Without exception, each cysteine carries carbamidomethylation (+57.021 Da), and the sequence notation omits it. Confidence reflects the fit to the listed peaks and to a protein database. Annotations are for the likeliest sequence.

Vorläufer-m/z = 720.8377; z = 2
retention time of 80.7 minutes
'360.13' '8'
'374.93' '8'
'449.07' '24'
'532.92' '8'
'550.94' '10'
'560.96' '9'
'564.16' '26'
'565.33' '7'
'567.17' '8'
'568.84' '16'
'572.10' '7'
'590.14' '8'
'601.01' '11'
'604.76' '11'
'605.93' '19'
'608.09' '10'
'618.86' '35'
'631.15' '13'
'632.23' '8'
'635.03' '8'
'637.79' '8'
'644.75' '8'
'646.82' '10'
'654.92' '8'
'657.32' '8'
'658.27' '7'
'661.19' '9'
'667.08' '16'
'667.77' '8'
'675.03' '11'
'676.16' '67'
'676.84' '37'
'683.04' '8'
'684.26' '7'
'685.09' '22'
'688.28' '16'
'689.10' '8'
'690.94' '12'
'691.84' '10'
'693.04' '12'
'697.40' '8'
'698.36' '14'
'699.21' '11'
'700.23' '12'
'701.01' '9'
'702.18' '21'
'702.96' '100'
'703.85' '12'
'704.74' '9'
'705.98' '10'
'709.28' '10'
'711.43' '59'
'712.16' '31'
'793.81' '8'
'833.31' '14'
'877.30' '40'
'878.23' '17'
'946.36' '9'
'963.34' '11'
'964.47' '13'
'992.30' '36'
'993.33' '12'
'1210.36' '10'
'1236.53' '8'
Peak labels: y4 449.07, y5 564.16, y7 833.31, y8 946.36, y10 1210.36, y10(2+) 605.93, b5 608.09, b7 877.30, b8 992.30, b10 1236.53, b10(2+) 618.86, b11(2+) 676.16, y6-H2O 702.18, b5-H2O 590.14, prec-H2O(2+) 711.43, y5 iso1 565.33, b7 iso1 878.23, b8 iso1 993.33
Possible peptides:
  TETM(diox)ILRDPFDA: highly likely
Elemental formula: C61H97N15O23S; Calculated mass: 1439.6602 Da; Precursor error: +0.4 ppm; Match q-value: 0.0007; Residues the ladder does not order: T1-E2, T3-M4, L6-R7, P9-F10

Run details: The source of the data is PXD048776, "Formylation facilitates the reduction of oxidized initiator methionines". The sample analysed here came from Escherichia coli. Digestion: trypsin. For these spectra the fragmentation method was CID. Fragment m/z values are accurate only to about 0.5.